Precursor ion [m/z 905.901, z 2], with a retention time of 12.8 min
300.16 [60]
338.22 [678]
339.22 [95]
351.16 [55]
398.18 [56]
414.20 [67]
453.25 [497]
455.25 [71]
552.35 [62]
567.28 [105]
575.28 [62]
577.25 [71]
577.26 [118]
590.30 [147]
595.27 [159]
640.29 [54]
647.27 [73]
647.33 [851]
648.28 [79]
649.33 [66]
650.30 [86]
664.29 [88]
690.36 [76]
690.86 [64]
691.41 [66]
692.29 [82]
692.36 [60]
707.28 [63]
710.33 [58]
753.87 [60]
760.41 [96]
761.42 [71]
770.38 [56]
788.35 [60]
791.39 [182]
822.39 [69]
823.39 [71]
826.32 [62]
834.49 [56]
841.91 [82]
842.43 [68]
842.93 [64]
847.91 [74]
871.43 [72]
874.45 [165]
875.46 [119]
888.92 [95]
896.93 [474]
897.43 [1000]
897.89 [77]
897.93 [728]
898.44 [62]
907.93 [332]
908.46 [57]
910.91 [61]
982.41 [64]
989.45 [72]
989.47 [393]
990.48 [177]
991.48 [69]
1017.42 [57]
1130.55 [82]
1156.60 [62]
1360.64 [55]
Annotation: 338.22 y2 +YR; 453.25 y3 +D; 590.30 y4 +H; 647.33 y5 +G; 760.41 y6 +L; 874.45 y7 +N; 989.47 y8 +D; 690.36 y11²⁺ +YNI; 595.27 b5; 822.39 b7 +NI; 300.16 b3-H2O; 414.20 b4-H2O; 577.26 b5-H2O; 692.29 b6-NH3; 567.28 a5; 896.93 precursor-H2O²⁺; 648.28 y5 iso1; 875.46 y7 iso1; 990.48 y8 iso1
Top candidate: ETSNYNIDNLGHDYR
Reliability: 0.99
Mods: none
Elemental formula: C76H111N23O29
Monoisotopic mass: 1809.7918 Da
Bond coverage: 9 of 14
Protein's organism: Saccharomyces cerevisiae
Stretches of unproven order: E1-N4, N6-I7, Y14-R15

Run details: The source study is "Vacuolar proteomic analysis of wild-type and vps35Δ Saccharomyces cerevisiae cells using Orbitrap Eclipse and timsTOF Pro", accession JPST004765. Biological source: Saccharomyces cerevisiae. Conditions of this sample: strain: BY4741; material: isolated vacuoles; genotype: vps35 deletion; time: stationary phase. For digestion, trypsin was used. Low-resolution MS/MS; allow 0.5 m/z on fragment masses.